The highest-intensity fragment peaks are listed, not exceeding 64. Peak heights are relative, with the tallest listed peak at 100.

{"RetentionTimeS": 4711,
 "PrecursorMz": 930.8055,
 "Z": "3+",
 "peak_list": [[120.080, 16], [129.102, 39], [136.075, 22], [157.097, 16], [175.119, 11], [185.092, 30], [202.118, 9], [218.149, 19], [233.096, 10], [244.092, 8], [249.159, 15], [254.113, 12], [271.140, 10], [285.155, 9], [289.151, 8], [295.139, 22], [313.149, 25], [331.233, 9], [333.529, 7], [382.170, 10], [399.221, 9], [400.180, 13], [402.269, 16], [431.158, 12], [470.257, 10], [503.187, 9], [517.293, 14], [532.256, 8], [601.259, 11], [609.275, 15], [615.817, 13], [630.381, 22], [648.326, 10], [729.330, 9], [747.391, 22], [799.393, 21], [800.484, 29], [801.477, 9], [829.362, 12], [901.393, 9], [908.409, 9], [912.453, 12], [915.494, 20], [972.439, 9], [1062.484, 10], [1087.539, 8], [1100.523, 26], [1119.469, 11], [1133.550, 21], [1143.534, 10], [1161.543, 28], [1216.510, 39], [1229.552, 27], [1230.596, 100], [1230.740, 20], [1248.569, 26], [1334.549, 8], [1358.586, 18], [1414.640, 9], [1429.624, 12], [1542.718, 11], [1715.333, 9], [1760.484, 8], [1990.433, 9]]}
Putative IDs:
- YLKNEVEEGVSPSQPSMDGILDAIAK, probability 0.90
PTMs: none | Calculated mass: 2789.3793 Da | Mass error: +5.5 ppm | Explained intensity: 42% | Source protein: Exocyst complex component 3 (EXOC3, O60645) | Location: 511-536 | Order not shown by the fragments: Y1-E5, E7-Q14, P15-D18, G19-I20, A25-K26
Interpreted peaks: y1-H2O (129.10), Imm-Y (136.08), y2 (218.15), a2 (249.16), int. PSQ-H2O (295.14), int. PSQ (313.15), y3 (331.23), int. DGIL (399.22), int. SPSQ (400.18), y4 (402.27), int. PSMD (431.16), y5 (517.29), int. PSMDGI (601.26), y12(2+) (615.82), y6 (630.38), b5 (648.33), b6 (747.39), y8 (800.48), b23(2+) (1230.60), b14-H2O (1542.72)

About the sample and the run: Sample species: Homo sapiens. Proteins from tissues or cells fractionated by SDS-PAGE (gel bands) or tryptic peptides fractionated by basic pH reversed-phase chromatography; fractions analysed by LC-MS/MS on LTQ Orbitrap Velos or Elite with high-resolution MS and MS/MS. Sample conditions: clinical group: histologically normal; time: adult; material: ovary; extract: basic reversed-phase peptide fractionation; method: basic reversed-phase fractionation, LTQ Orbitrap Elite; fraction: 15. The protein sample was treated with trypsin for digestion. Fragmentation | HCD.